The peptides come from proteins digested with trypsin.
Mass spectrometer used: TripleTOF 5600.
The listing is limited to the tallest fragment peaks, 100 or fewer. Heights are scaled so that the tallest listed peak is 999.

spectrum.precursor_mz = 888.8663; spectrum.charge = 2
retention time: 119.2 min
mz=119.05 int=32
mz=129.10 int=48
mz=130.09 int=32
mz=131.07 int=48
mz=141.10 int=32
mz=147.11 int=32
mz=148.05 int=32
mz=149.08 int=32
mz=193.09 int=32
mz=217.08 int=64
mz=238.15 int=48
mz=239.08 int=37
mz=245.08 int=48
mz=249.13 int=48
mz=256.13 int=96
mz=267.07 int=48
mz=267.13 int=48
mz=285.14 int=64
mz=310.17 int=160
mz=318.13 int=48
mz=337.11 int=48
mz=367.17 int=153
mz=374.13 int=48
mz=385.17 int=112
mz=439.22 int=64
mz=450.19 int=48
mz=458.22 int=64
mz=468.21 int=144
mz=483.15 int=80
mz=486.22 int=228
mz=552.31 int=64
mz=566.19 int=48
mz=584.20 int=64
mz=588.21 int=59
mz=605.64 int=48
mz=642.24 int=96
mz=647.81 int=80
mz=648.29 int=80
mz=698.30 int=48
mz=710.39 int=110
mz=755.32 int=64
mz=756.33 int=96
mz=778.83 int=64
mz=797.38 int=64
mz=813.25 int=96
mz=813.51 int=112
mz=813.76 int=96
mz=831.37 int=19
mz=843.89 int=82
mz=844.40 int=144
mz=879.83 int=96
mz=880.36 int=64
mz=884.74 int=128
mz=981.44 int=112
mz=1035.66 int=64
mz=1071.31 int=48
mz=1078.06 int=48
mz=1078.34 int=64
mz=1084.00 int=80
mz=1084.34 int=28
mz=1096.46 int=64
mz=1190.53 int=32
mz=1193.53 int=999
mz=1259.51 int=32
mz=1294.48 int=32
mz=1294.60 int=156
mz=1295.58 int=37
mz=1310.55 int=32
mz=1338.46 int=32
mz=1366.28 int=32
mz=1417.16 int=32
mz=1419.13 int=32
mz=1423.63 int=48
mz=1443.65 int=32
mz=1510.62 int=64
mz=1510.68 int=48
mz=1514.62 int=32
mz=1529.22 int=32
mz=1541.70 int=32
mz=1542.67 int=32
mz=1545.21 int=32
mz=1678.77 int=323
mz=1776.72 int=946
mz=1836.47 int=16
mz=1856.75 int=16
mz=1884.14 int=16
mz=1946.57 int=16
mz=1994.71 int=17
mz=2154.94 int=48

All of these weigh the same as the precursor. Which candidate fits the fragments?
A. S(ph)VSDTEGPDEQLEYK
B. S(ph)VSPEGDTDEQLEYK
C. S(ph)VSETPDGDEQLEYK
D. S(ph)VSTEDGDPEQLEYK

Choice C (S(ph)VSETPDGDEQLEYK). The b and y ions that match come to 7 for A, 7 for B, 13 for C and 9 for D.

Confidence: 95%
Peak annotations: y10 1193.53 | precursor 1776.72 | b5-98 486.22 | y2 310.17 | y11 1294.60 | b4-98 385.17 | y8 981.44 | b3-98 256.13 | int(PDGDEQ) 642.24 | b4 483.15 | b5 584.20 | y3 439.22 | y4 552.31 | b8-98 755.32 | precursor-17^2+ 880.36 | y9 1096.46 | y13 1510.68 | b2 267.07 | b5-18 566.19 | b7-98 698.30 | y12 1423.63 | a2 239.08 | y1 147.11